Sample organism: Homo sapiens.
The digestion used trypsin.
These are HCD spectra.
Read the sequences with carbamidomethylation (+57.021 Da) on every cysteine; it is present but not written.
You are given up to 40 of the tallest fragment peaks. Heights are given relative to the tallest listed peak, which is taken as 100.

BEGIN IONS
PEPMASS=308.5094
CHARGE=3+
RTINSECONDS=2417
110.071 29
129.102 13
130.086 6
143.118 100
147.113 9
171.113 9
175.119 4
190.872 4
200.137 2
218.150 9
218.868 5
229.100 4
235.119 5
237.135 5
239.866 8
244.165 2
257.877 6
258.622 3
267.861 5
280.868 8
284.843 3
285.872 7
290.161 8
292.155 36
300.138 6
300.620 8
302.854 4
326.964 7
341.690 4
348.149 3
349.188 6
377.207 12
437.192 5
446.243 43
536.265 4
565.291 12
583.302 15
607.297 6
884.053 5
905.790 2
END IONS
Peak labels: 110.071 = Imm-H; 129.102 = y1-H2O; 130.086 = y1-NH3; 143.118 = a2; 147.113 = y1; 171.113 = b2; 200.137 = y2-H2O; 218.150 = y2; 229.100 = PM internal; 235.119 = HP internal; 237.135 = VH internal; 292.155 = y5 2+; 300.138 = PMA internal; 341.690 = y6 2+; 349.188 = y3; 377.207 = y7 2+; 446.243 = y4; 583.302 = y5
Top candidate: GIAVHPMAK
Confidence in the match: near certain
Modified residues: none | Protein: Pro-epidermal growth factor (EGF, P01133) | Organism: Homo sapiens | Measured neutral mass: 922.506 Da